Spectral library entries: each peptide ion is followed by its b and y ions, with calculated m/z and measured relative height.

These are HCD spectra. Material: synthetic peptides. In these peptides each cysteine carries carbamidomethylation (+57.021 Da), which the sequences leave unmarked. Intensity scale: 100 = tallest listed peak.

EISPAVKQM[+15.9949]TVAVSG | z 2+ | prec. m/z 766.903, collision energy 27
- 1370.735=6 "b13"
- 1290.672=13 "y13"
- 1271.666=44 "b12"
- 1203.640=29 "y12"
- 1200.629=26 "b11"
- 1106.587=5 "y11"
- 1101.561=13 "b10"
- 1035.550=7 "y10"
- 1000.513=12 "b9"
- 936.482=21 "y9"
- 853.478=12 "b8"
- 729.387=12 "b14²⁺"
- 685.871=29 "b13²⁺"
- 645.840=17 "y13²⁺"
- 636.337=100 "b12²⁺"
- 602.324=36 "y12²⁺"
- 600.818=46 "b11²⁺"
- 597.324=45 "b6"
- 551.284=33 "b10²⁺"
- 500.760=6 "b9²⁺"
- 498.256=14 "b5"
- 333.177=24 "y4"
- 330.166=43 "b3"
- 262.140=40 "y3"
- 243.134=51 "b2"
- 163.071=75 "y2"

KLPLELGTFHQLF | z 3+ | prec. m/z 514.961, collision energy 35
- 1136.646=3 "b10"
- 999.587=2 "b9"
- 962.509=2 "y8"
- 852.519=1 "b8"
- 849.425=10 "y7"
- 792.404=3 "y6"
- 751.471=2 "b7"
- 694.450=2 "b6"
- 691.356=4 "y5"
- 689.398=2 "b12²⁺"
- 632.856=11 "b11²⁺"
- 581.366=36 "b5"
- 568.827=9 "b10²⁺"
- 544.288=8 "y4"
- 481.758=1 "y8²⁺"
- 452.323=20 "b4"
- 426.763=1 "b8²⁺"
- 407.229=2 "y3"
- 396.706=2 "y6²⁺"
- 347.729=2 "b6²⁺"
- 346.182=1 "y5²⁺"
- 339.239=9 "b3"
- 291.186=4 "b5²⁺"
- 279.170=6 "y2"
- 242.186=17 "b2"
- 226.665=1 "b4²⁺"
- 166.086=100 "y1"

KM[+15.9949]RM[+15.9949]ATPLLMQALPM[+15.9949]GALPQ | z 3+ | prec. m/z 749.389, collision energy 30
- 1517.800=3 "b13"
- 1002.019=6 "b18²⁺"
- 961.496=1 "b8"
- 945.477=8 "b17²⁺"
- 913.481=6 "y9"
- 909.958=2 "b16²⁺"
- 881.448=3 "b15²⁺"
- 842.444=1 "y8"
- 759.404=7 "b13²⁺"
- 729.360=2 "y7"
- 702.862=4 "b12²⁺"
- 667.343=2 "b11²⁺"
- 650.311=3 "b5"
- 357.213=3 "y3"
- 244.129=100 "y2"
- 147.076=24 "y1"

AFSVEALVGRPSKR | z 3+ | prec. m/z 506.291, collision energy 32
- 799.490=1 "y7"
- 723.415=5 "y13²⁺"
- 700.421=1 "y6"
- 649.881=100 "y12²⁺"
- 606.365=20 "y11²⁺"
- 564.314=1 "b11²⁺"
- 556.830=31 "y10²⁺"
- 492.309=13 "y9²⁺"
- 487.299=2 "y4"
- 456.791=3 "y8²⁺"
- 400.248=2 "y7²⁺"
- 350.714=1 "y6²⁺"
- 306.145=3 "b3"
- 303.214=1 "y2"
- 219.113=9 "b2"
- 175.119=7 "y1"

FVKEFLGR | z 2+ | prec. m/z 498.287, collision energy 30
- 848.499=9 "y7"
- 821.456=3 "b7"
- 749.430=100 "y6"
- 621.336=77 "y5"
- 504.282=8 "b4"
- 492.293=40 "y4"
- 424.753=17 "y7²⁺"
- 375.219=87 "y6²⁺"
- 345.224=7 "y3"
- 247.144=13 "b2"
- 232.140=7 "y2"
- 175.119=13 "y1"